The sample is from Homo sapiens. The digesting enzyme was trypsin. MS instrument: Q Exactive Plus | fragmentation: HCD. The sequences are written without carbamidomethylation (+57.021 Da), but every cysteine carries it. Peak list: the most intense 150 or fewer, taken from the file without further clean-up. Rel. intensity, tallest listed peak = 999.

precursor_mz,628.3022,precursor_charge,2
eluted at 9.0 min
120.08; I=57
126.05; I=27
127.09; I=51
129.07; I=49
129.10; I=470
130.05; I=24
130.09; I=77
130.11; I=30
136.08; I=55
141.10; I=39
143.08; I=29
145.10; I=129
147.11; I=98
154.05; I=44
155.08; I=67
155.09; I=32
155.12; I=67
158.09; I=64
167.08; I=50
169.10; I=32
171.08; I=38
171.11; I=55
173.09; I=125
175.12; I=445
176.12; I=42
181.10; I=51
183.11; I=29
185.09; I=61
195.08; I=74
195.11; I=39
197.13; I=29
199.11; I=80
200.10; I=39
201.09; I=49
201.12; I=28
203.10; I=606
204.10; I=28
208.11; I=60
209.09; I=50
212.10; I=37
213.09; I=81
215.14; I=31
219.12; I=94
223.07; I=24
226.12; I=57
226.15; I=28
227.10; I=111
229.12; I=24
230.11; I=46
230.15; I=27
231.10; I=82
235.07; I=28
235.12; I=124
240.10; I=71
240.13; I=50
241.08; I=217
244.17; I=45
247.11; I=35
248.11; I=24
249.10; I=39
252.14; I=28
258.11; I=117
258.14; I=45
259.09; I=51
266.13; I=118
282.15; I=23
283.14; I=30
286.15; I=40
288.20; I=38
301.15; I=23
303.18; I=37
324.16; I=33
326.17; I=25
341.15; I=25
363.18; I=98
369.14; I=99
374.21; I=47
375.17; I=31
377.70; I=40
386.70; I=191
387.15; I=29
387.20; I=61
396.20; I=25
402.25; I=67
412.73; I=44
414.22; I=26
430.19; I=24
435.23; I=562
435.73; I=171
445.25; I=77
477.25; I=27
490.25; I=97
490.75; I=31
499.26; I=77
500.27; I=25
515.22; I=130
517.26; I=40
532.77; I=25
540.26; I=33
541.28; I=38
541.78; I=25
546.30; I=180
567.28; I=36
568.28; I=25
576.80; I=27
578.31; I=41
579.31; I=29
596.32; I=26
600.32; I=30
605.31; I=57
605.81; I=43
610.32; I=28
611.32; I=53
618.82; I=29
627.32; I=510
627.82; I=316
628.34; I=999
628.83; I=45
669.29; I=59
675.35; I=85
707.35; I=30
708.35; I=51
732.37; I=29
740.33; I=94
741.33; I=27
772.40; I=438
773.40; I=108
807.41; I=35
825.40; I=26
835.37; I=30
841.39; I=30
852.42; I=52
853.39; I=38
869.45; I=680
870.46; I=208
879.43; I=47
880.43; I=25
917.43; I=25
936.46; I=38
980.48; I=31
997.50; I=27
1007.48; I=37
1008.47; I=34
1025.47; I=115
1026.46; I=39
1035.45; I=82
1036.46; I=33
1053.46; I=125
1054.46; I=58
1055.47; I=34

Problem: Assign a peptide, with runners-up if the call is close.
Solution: EEQPPETAAQR - 0.99

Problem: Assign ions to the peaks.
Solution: y8 = 869.45, y8 2+ = 435.23, y1 = 175.12, y7 = 772.40, b2-H2O = 241.08, y8 iso1 = 870.46, y7 2+ = 386.70, y5 = 546.30, y8 2+ iso1 = 435.73, y7 iso1 = 773.40, b3-H2O = 369.14, y9-H2O 2+ = 490.25, y6 = 675.35, a2 = 231.10, y4 = 445.25, y1-NH3 = 158.09, y7 2+ iso1 = 387.20, y8-NH3 = 852.42, b2 = 259.09, y3 = 374.21, y1 iso1 = 176.12, y2-NH3 = 286.15, y7-H2O 2+ = 377.70, y2 = 303.18, int. PPETAA = 567.28, int. PPE = 324.16, y9-NH3 = 980.48, y9-H2O 2+ iso1 = 490.75, b3 = 387.15, y9 = 997.50, int. PPETAA iso1 = 568.28